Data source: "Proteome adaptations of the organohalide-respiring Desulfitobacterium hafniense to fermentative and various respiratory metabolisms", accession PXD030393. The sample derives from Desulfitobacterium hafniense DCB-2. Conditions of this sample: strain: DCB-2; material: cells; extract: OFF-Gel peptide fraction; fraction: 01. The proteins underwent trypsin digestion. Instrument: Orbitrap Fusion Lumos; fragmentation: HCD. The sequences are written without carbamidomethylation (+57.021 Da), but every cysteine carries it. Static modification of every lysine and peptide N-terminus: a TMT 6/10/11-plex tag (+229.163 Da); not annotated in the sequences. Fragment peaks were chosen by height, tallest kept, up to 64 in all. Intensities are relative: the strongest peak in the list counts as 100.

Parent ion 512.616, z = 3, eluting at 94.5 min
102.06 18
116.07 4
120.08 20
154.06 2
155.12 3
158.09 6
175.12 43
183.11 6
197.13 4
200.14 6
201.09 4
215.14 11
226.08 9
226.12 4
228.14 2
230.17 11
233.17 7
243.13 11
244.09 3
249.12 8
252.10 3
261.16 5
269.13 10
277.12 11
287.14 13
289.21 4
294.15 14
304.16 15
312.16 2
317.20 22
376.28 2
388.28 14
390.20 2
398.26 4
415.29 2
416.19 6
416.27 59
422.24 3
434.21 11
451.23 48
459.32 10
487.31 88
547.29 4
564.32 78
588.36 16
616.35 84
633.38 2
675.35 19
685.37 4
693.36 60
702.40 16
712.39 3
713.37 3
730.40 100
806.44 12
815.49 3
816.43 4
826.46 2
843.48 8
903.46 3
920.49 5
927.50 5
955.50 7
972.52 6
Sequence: SVAENLELFER - 99%
Mods: only the fixed ones
Elemental formula: C65[13C]4H111N16[15N]O22
Calculated monoisotopic mass: 1534.8194 Da
Cleavages seen: 10 of 10
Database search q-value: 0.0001
Protein match: Glutamine--tRNA ligase (glnS, B8G0E0)
Residues: 148-158
Taxon: Desulfitobacterium hafniense
Observed mass: 1534.826 Da
Peak annotations: {"immonium E": 102.06, "immonium F": 120.08, "y1-NH3": 158.09, "y1": 175.12, "internal-NL-CO": 200.14, "internal-AE": 201.09, "internal-LE-CO": 215.14, "internal-EN-H2O": 226.08, "y3++": 226.12, "internal-NL": 228.14, "intact tag": 230.17, "internal-LF-CO": 233.17, "internal-LE": 243.13, "internal-EN": 244.09, "internal-FE-CO": 249.12, "internal-LF": 261.16, "internal-FE": 277.12, "y2-NH3": 287.14, "a1": 289.21, "y2": 304.16, "b1": 317.20, "a2": 388.28, "internal-ELF": 390.20, "b2-H2O": 398.26, "b2": 416.27, "y3-NH3": 434.21, "y3": 451.23, "a3": 459.32, "b3": 487.31, "y4-NH3": 547.29, "y4": 564.32, "a4": 588.36, "b4": 616.35, "y5-H2O": 675.35, "y5": 693.36, "a5": 702.40, "b5-H2O": 712.39, "b5-NH3": 713.37, "b5": 730.40, "y6": 806.44, "a6": 815.49, "b6-NH3": 826.46, "b6": 843.48, "y7-NH3": 903.46, "y7": 920.49, "b7-NH3": 955.50, "b7": 972.52}